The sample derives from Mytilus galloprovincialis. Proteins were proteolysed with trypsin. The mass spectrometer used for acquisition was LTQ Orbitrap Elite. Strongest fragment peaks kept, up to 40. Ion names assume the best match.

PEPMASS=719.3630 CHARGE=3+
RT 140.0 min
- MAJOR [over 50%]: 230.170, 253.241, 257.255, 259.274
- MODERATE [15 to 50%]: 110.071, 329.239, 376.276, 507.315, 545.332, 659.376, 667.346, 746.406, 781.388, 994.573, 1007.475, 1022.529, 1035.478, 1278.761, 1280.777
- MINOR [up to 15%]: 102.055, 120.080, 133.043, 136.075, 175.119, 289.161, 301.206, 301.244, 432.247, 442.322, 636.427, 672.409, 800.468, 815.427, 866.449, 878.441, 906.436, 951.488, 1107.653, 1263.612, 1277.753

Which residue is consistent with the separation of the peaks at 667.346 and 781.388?
The gap is 114.042, which matches asparagine (N), residue mass 114.043.

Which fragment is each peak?
102.055: imm(E); 133.043: imm(C(cam)); 230.170: whole tag; 301.206: b1; 376.276: y1; 432.247: b2; 507.315: y2; 545.332: b3; 659.376: b4; 667.346: y3; 746.406: b5; 781.388: y4; 878.441: a6; 906.436: b6; 951.488: y6; 1022.529: y7; 1035.478: b7

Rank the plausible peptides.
{"[TMT6plex]-AMLNSC[Carbamidomethyl]EVAGLNC[Carbamidomethyl]MK[TMT6plex]": 0.99}

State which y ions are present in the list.
y1, y2, y3, y4, y6 and y7.